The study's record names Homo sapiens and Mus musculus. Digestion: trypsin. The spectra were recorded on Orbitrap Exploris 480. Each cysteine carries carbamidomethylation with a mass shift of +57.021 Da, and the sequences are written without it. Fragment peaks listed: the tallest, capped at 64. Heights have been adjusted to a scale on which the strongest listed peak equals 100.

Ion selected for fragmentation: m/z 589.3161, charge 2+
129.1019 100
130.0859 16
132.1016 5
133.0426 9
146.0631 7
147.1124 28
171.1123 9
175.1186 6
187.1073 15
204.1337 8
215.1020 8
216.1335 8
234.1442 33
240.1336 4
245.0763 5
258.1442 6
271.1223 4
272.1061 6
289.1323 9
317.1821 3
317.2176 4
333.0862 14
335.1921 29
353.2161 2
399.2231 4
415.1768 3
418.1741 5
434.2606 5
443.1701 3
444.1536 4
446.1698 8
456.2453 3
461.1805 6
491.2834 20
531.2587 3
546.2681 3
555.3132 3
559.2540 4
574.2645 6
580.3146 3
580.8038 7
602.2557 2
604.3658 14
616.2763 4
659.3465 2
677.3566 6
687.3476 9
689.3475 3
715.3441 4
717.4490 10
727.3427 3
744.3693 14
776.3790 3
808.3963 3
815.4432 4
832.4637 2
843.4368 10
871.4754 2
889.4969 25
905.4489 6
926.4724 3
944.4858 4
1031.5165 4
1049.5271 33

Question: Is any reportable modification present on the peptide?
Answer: No modification to report.

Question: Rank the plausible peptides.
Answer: KCGDILGVTSK
Probability: 0.99

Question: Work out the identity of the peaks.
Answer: y1-H2O 129.1019; y1-NH3 130.0859; immonium C(cam) 133.0426; y1 147.1124; internal LG 171.1123; y2-H2O 216.1335; y2 234.1442; internal GVT-H2O 240.1336; internal GVT 258.1442; b2-H2O 271.1223; b2-NH3 272.1061; b2 289.1323; y3-H2O 317.1821; internal CGD 333.0862; y3 335.1921; internal GDIL 399.2231; y4 434.2606; b4-H2O 443.1701; b4-NH3 444.1536; internal CGDI 446.1698; b4 461.1805; y5 491.2834; a5 546.2681; b5 574.2645; precursor-H2O^2+ 580.3146; precursor-NH3^2+ 580.8038; y6 604.3658; b6 687.3476; y7 717.4490; b7-NH3 727.3427; b7 744.3693; y8-NH3 815.4432; b8 843.4368; y9 889.4969; b9-H2O 926.4724; b9 944.4858; b10 1031.5165; y10 1049.5271